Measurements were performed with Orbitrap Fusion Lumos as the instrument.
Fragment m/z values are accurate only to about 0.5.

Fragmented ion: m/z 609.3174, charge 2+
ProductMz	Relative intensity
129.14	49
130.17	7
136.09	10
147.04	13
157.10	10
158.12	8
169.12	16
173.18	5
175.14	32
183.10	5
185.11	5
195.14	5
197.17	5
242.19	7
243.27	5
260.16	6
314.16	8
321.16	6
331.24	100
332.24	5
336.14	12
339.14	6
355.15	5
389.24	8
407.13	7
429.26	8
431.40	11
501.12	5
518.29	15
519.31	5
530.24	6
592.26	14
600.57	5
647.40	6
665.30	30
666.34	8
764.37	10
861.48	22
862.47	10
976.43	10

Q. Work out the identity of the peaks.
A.
175.14,y1
518.29,y4
665.30,y5
764.37,y6
861.48,y7
431.40,y7^2
183.10,b2
157.10,y1-H2O
647.40,y5-H2O
339.14,b4-H2O
242.19,a3
519.31,y4 iso1
666.34,y5 iso1
862.47,y7 iso1

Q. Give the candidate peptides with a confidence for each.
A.
1) [Ammonia-loss]-QASSPVFTNKR (99%)

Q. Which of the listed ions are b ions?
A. b2.

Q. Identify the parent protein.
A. Leucine zipper protein 1 (Luzp1, Q8R4U7), residues 421 to 431.